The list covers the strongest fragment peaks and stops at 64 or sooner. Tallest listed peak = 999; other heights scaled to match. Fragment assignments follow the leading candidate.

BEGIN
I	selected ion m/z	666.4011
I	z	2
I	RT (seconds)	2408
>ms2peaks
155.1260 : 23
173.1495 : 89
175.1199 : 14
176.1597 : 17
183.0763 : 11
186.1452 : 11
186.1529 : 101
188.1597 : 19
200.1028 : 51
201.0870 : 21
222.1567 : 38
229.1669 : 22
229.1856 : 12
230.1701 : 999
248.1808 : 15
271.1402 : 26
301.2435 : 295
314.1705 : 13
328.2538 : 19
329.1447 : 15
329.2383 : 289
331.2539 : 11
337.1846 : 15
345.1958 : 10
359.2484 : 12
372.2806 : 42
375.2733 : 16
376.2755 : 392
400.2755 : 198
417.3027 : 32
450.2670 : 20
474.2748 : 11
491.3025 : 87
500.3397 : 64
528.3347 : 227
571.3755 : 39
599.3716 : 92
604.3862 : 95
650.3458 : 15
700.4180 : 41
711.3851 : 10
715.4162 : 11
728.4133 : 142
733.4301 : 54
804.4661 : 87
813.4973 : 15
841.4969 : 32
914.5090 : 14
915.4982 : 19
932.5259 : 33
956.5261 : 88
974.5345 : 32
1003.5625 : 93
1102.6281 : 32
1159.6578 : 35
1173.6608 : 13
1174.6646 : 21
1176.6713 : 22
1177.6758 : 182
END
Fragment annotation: {"internal AE-H2O": 183.0763, "internal AQ": 200.1028, "internal AE": 201.0870, "cleaved tag": 230.1701, "internal AQA": 271.1402, "a1": 301.2435, "internal AEL": 314.1705, "internal QAE": 329.1447, "b1": 329.2383, "y1-NH3": 359.2484, "a2": 372.2806, "y1": 376.2755, "b2": 400.2755, "y2-NH3": 474.2748, "y2": 491.3025, "a3": 500.3397, "b3": 528.3347, "a4": 571.3755, "b4": 599.3716, "y3": 604.3862, "a5": 700.4180, "b5-NH3": 711.3851, "y4-H2O": 715.4162, "b5": 728.4133, "y4": 733.4301, "y5": 804.4661, "a6": 813.4973, "b6": 841.4969, "y6-H2O": 914.5090, "y6-NH3": 915.4982, "y6": 932.5259, "b7": 956.5261, "y7": 1003.5625}
Match: [+229.1629]-VAQAELDK[+229.1629]
Probability: 0.99
Molecular formula: C53[13C]8H104N12[15N]2O18
Calculated mass: 1330.7862 Da
Backbone bonds with an ion: 7 of 7
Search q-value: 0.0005
Residues whose order the peaks leave open: none

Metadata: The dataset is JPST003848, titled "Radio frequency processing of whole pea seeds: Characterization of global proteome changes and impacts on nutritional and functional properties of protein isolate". Sample organism: Lathyrus oleraceus subsp. oleraceus. Conditions of this sample: material: seed protein isolate. Proteins were proteolysed with trypsin. Mass spectrometer Q Exactive, fragmentation HCD.